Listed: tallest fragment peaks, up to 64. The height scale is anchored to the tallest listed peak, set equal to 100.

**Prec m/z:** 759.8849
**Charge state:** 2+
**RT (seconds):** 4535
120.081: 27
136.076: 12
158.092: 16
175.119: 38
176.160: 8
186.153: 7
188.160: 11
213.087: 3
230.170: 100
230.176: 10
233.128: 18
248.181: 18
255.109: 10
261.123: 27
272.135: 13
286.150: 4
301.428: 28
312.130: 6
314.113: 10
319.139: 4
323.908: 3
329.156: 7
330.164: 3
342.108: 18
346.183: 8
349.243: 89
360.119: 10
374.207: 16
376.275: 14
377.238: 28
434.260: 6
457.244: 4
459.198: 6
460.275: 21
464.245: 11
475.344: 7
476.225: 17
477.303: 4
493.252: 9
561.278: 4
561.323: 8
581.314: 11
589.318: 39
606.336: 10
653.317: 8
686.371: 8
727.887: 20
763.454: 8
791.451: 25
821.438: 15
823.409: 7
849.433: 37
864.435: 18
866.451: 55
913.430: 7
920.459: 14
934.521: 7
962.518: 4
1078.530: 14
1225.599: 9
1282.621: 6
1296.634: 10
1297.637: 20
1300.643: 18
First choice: (+229.16)-FM(+15.99)EPYIFGNR - confident
Modified residues: a TMT 6/10/11-plex tag on the N-terminus and oxidation on M2
Formula: C68[13C]4H104N15[15N]O18S
Error: +0.8 ppm
Bonds covered: 6 of 9
Protein: Small ribosomal subunit protein uS2m (Mrps2, Q924T2)
Organism: Mus musculus
Precursor neutral mass: 1517.755 Da
Order not fixed by the main ion series: M2-E3, P4-Y5, G8-N9
Identified fragments: 230.17 -> whole tag | 349.24 -> a1 | 866.45 -> y7 | 589.32 -> b3-CH4SO | 175.12 -> y1 | 849.43 -> y7-NH3 | 377.24 -> b1 | 261.12 -> internal-PY | 120.08 -> imm F | 460.28 -> b2-CH4SO | 727.89 -> precursor-CH4SO++ | 233.13 -> internal-PY-CO | 476.23 -> y4-NH3 | 374.21 -> internal-PYI | 158.09 -> y1-NH3 | 1078.53 -> y9-CH4SO | 272.14 -> y2-NH3 | 136.08 -> imm Y | 606.34 -> y5 | 493.25 -> y4 | 653.32 -> b3 | 346.18 -> y3 | 686.37 -> b4-CH4SO | 329.16 -> y3-NH3 | 913.43 -> b5 | 962.52 -> b6-CH4SO | 319.14 -> internal-FGN

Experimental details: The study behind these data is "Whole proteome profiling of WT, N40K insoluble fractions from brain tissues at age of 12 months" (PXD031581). The sample under study is from Mus musculus. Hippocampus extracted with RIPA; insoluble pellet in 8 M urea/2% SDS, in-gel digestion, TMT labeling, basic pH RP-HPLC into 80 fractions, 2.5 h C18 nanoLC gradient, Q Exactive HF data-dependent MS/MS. Conditions of this sample: run type: fraction series; material: hippocampus; time: 12 months of age; extract: RIPA-insoluble fraction (8 M urea, 2% SDS); tmt mix: wild type and N40K transgenic; fraction: 28. The proteins were cleaved with trypsin. Measured on Q Exactive HF (HCD).